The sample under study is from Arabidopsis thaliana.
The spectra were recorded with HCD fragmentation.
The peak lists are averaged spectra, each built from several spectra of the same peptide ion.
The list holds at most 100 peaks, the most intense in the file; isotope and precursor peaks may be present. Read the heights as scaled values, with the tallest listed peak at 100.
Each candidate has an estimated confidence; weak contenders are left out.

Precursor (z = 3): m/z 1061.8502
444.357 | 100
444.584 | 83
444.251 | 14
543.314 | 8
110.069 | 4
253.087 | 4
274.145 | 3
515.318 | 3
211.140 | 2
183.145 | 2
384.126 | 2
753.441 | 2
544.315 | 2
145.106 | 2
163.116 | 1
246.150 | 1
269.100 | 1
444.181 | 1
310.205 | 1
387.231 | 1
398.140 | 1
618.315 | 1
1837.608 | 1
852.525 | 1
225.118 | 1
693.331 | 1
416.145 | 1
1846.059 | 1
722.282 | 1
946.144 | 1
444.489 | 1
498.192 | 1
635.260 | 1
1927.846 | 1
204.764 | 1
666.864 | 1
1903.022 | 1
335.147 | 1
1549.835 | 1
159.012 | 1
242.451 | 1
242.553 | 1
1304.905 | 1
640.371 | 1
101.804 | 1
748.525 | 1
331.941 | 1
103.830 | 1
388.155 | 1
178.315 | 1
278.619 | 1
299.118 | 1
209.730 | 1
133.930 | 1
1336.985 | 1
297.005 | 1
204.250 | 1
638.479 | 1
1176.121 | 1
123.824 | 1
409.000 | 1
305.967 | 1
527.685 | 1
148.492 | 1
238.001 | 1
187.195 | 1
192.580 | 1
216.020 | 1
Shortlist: {"[+144.1021]-ELGVPIVMHDYLTGGFTAN[+0.9840]TSLSHYC[+57.0215]R": 0.60, "something unlisted": 0.40}
Fragment ions: 110.069 immonium H, 145.106 cleaved tag, 246.150 a1, 274.145 b1, 335.147 y2, 387.231 b2, 444.251 b3, 498.192 y3, 515.318 a4, 543.314 b4, 544.315 b4 isotope, 618.315 b10++, 635.260 y4, 640.371 b5, 722.282 y5, 753.441 b6, 852.525 b7